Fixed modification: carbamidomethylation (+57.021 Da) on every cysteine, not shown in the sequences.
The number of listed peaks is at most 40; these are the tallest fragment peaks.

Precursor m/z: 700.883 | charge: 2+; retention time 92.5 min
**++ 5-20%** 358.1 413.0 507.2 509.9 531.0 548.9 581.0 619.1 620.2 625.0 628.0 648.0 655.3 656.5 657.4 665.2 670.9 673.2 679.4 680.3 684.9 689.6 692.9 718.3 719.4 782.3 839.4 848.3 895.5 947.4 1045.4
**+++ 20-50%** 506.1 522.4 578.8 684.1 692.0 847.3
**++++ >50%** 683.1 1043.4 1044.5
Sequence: FPLPVEVIPM[+31.9898]AR [0.85]; another sequence or form [0.15]
Formula: C65H105N15O17S | Monoisotopic mass: 1399.7534 Da | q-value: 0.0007 | Protein's organism: Escherichia coli | Observed mass: 1399.751 Da | Order not shown by the fragments: F1-P2, P4-V5, P9-R12
Fragment annotation: 1043.4 = y9 | 1044.5 = y9 isotope | 692.0 = parent-H2O^2 | 578.8 = y10^2 | 522.4 = y9^2 | 506.1 = y4 | 847.3 = y7 | 619.1 = y5 | 718.3 = y6 | 848.3 = y7 isotope | 358.1 = b3 | 665.2 = b6-H2O | 655.3 = a6 | 507.2 = y4 isotope | 782.3 = b7 | 895.5 = b8

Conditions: The analysed material came from Escherichia coli. Sample details: method: C18 nanoLC, Orbitrap Fusion Lumos, positive mode, DDA CID. The peptides come from proteins digested with trypsin. Fragmented using CID. Low-resolution MS/MS; allow 0.5 m/z on fragment masses.